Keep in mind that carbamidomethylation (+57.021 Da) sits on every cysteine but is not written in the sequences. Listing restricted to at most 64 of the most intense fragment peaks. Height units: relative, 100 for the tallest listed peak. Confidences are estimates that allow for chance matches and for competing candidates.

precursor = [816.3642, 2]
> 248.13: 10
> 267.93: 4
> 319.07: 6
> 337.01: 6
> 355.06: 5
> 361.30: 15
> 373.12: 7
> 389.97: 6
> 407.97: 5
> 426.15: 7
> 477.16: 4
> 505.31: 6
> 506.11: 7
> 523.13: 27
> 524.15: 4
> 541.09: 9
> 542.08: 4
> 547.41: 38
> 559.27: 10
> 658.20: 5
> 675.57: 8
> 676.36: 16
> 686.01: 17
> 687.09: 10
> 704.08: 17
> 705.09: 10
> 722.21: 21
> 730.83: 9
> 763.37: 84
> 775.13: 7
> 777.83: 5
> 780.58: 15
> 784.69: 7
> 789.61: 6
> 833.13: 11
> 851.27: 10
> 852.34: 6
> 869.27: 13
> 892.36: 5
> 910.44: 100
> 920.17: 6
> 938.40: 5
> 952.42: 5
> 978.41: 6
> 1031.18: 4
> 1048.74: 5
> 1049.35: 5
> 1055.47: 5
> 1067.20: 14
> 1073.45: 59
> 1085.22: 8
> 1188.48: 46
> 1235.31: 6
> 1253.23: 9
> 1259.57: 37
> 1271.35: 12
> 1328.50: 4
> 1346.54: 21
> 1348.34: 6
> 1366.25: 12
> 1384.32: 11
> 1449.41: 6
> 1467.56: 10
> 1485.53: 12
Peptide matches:
- (+42.01)-ENSADYFSEWLTK	75%
- anything else	25%
What each peak is:
y2: 248.13
b2-18: 267.93
b3-18: 355.06
y3: 361.30
b3: 373.12
b4-18: 426.15
b5-18: 541.09
y4: 547.41
b5: 559.27
y5: 676.36
b6: 722.21
y12(2+): 730.83
y6: 763.37
b7-18: 851.27
b7: 869.27
y7-18: 892.36
y7: 910.44
b8-18: 938.40
y8-18: 1055.47
y8: 1073.45
b9: 1085.22
y9: 1188.48
y10: 1259.57
b10: 1271.35
y11-18: 1328.50
y11: 1346.54
b12-18: 1467.56
b12: 1485.53

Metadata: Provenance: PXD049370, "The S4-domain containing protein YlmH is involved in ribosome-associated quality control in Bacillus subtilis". Sample from Bacillus subtilis subsp. subtilis str. 168. The study looks for new ribosome rescue factors in Bacillus subtilis and identifies YlmH as a ribosome-associated quality control factor. Proteomics of anti-FLAG pull-downs (YlmH-FLAG, other tagged proteins and an untagged control) confirmed that YlmH co-purifies with 50S ribosomal subunit proteins. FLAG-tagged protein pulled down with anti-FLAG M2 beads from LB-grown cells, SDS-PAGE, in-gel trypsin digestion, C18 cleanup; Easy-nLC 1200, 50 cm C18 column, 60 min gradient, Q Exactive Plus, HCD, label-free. Experimental condition: strain: 168; material: cells; medium: LB; extract: anti-FLAG affinity pull-down, in-gel tryptic digest. Digestion: trypsin. Acquisition instrument: Q Exactive Plus. Expect fragment mass errors of up to 0.5 m/z.